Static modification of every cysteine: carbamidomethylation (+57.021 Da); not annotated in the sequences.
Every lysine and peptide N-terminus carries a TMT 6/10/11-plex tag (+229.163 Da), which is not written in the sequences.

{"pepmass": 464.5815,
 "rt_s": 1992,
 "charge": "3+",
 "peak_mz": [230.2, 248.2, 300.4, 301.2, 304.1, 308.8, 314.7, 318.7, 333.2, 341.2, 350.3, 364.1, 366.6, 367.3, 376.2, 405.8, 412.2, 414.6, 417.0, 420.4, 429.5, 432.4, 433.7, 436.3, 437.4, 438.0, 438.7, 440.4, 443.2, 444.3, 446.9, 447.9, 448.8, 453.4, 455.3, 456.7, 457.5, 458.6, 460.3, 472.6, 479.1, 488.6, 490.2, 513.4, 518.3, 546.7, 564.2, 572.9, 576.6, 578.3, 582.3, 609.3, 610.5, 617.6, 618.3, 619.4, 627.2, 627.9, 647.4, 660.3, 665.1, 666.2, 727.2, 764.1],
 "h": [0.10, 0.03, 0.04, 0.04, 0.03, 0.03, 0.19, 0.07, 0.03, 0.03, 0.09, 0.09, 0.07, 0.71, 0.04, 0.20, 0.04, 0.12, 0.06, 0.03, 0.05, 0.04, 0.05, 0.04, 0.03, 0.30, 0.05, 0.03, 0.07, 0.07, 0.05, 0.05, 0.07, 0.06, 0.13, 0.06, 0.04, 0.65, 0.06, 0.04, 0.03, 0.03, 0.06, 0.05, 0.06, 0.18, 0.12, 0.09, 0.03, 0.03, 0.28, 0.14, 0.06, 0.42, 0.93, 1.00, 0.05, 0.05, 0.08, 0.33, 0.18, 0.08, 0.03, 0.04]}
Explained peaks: 304.1 (y2 +ER); 417.0 (y3 +L); 564.2 (y4 +F); 665.1 (y5 +T); 367.3 (b1 +H); 314.7 (b3(2+) +TC); 727.2 (b4 +V); 364.1 (b4(2+)); 414.6 (b5(2+) +T); 609.3 (b8(2+) +FLE); 405.8 (b5-H2O(2+)); 458.6 (parent-H2O(3+)); 666.2 (y5 M+1)
Candidate: HTCVTFLER
Est. probability: 99%
Close rivals: none
Modifications: only the fixed ones
Calculated monoisotopic mass: 1390.7230 Da
Bond coverage: 7 of 8
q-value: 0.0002
From protein: Bone morphogenetic protein 1 (Bmp1, P98063)
Protein positions: 166-174
Residues whose order the peaks leave open: T2-C3

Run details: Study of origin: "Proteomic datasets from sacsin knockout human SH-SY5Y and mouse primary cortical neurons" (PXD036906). The origin of the sample is Mus musculus. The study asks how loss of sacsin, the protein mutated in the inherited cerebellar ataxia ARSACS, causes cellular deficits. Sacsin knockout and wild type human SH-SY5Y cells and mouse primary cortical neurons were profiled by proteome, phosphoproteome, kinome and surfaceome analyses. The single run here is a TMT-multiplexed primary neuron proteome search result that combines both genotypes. Cleavage enzyme: trypsin. Fragmentation by CID. Expect fragment mass errors of up to 0.5 m/z.